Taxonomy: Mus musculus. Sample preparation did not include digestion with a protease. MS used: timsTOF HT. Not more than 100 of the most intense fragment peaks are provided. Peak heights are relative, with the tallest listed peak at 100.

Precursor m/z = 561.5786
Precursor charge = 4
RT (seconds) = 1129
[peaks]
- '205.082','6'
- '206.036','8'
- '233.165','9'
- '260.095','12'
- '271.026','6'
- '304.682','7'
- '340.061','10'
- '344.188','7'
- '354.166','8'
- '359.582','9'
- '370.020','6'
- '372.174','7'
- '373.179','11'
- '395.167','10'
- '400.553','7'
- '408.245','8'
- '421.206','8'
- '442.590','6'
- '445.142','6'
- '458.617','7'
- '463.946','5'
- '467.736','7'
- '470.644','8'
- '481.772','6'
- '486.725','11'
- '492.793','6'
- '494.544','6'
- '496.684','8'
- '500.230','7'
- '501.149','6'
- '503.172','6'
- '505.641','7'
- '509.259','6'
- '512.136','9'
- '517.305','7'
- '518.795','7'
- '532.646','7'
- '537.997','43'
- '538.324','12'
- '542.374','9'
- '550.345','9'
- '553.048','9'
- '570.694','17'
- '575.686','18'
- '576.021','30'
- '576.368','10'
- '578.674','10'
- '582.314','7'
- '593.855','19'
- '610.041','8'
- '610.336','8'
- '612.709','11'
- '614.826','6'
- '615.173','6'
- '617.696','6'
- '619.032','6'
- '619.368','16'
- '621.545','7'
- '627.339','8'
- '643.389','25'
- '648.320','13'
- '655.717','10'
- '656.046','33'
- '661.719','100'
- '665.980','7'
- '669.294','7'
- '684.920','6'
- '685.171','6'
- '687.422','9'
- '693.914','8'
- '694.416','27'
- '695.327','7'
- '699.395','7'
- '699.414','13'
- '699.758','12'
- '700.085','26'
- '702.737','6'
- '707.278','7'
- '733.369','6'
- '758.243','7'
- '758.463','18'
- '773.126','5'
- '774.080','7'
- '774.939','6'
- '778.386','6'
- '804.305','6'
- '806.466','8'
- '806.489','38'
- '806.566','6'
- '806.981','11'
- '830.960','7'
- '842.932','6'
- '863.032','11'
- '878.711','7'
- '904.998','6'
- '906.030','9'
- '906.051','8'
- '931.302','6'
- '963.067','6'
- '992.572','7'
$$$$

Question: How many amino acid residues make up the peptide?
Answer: Peptide length = 19 residues.

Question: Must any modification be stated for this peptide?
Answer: No, none to report.

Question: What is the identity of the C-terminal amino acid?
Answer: Arginine (R).

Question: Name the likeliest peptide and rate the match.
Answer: FIEELPKTVSGKVKRNELR
Est. probability: 0.99

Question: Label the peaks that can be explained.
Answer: 233.165 -> a2, 408.245 -> y6++, 505.641 -> y13+++, 537.997 -> y14+++, 550.345 -> y9++, 575.686 -> y15+++, 576.021 -> y15+++ 13C, 593.855 -> y10++, 643.389 -> y11++, 661.719 -> y17+++, 684.920 -> y12-H2O++, 693.914 -> y12++, 699.414 -> y18+++, 806.489 -> y14++, 863.032 -> y15++

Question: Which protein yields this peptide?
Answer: Acyl-coenzyme A synthetase ACSM3, mitochondrial (Acsm3, Q3UNX5), residues 555 to 573.

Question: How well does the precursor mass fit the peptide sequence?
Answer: The m/z should be 561.5772 in theory, so the error is +2.5 ppm.

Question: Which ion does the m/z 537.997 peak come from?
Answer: What appears at m/z 537.997 is y14+++, namely the last 14 residues (PKTVSGKVKRNELR), charge 3+.